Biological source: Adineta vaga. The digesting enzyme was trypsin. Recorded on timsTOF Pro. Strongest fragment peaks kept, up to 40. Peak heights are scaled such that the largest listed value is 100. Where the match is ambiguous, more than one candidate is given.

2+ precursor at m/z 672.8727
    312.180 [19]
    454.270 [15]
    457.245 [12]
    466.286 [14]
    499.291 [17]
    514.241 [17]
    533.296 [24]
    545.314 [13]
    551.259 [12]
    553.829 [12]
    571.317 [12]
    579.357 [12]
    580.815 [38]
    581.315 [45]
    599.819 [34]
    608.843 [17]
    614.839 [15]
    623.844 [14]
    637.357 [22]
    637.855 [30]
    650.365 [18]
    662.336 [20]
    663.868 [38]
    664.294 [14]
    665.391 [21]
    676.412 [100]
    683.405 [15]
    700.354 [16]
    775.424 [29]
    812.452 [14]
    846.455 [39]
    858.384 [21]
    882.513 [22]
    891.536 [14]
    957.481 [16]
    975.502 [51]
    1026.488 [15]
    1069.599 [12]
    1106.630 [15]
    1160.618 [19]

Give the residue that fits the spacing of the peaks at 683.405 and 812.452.
Observed difference: 129.047. Matching residue: glutamate (E). Residue mass: 129.043.

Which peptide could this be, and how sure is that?
ALK(cam)EALEKEEK [0.90]

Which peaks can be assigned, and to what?
b4 at 499.291; y4 at 533.296; y9++ at 580.815; y9++ isotope at 581.315; b10++ at 599.819; y10++ at 637.357; y10++ isotope at 637.855; y5 at 662.336; precursor-H2O++ at 663.868; b6-H2O at 665.391; b6 at 683.405; y6 at 775.424; b7 at 812.452; y7 at 846.455; y8-H2O at 957.481; y8 at 975.502; b9 at 1069.599; y9 at 1160.618

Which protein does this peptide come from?
Myosin heavy chain (EDS130_LOCUS17796, A0A814KYG7, Adineta ricciae), residues 864 to 874; number of other genes with the same peptide: 24.